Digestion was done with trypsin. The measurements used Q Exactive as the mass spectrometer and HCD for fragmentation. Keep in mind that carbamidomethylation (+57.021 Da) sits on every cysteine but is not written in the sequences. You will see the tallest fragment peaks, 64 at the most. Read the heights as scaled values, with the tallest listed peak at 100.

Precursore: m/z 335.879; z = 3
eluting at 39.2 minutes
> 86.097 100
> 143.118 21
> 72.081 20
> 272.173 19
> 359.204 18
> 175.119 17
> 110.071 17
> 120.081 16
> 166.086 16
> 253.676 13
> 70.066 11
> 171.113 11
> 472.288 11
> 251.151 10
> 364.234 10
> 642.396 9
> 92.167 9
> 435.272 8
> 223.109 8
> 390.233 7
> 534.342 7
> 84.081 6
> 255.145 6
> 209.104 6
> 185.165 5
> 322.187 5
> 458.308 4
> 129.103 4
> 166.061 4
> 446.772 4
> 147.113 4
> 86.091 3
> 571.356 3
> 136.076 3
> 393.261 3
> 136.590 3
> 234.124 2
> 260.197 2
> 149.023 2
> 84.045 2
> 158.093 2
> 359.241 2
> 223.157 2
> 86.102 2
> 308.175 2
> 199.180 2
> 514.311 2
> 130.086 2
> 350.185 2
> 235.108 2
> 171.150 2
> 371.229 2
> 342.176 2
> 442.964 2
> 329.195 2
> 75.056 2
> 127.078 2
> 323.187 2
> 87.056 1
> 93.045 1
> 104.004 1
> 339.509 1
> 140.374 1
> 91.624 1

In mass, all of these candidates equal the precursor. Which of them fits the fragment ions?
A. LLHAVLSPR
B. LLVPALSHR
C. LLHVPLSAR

LLHAVLSPR (A). Totals of matched b and y ions: 12 for A, 3 for B and 5 for C.

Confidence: 0.99
Peak labels:
ion	m/z
immonium P	70.066
immonium V	72.081
immonium L/I	86.097
immonium H	110.071
y2++	136.590
internal AV-CO	143.118
y1-NH3	158.093
internal AV	171.113
y1	175.119
a2	199.180
internal HA	209.104
internal LH-CO	223.157
internal LH	251.151
y2-NH3	255.145
y2	272.173
internal HAV	308.175
internal LHA	322.187
y3-NH3	342.176
y3	359.204
b3	364.234
internal AVLS	371.229
y7++	390.233
b4	435.272
y8++	446.772
y4	472.288
b5	534.342
y5	571.356
y6	642.396